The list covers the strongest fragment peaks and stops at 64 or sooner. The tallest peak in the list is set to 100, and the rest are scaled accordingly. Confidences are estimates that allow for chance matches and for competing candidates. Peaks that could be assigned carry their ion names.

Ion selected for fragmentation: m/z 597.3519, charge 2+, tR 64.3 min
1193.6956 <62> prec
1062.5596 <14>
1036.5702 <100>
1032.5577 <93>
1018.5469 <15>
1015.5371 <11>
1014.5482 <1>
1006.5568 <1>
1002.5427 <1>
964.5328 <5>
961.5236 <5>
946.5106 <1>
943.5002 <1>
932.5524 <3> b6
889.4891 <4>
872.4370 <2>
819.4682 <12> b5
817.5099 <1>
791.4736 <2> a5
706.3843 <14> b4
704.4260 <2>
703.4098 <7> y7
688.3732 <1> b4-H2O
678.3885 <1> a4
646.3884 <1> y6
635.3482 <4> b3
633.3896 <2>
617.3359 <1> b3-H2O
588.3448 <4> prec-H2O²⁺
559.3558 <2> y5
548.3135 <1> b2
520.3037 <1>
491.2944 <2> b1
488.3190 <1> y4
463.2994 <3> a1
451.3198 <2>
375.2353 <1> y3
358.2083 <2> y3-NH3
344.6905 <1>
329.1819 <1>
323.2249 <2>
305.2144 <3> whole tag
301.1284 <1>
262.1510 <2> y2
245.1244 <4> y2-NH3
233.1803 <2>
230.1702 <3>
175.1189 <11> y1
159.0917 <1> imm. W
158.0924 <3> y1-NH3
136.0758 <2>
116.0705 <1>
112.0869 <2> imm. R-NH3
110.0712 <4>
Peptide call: (tmtpro)-WGSALLSR - 99%
Molecular formula: C48[13C]7H89N13[15N]2O14
Monoisotopic mass: 1192.6889 Da
Mass error: +0.3 ppm
Intensity explained: 35%
Backbone bonds with an ion: 7 of 7
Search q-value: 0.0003
Neutral mass: 1192.689 Da
Residues the ladder does not order: none

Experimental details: Taxon: Rattus norvegicus. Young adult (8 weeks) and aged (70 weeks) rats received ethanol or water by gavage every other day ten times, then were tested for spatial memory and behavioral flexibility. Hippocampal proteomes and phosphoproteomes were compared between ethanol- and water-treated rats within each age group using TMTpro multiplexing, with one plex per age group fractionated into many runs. Recorded for this sample: material: hippocampus; time: aged (70 weeks old at start); tmt mix: ethanol gavage and water gavage rats; fraction: 18. The digestion used trypsin. These spectra were measured on Q Exactive HF.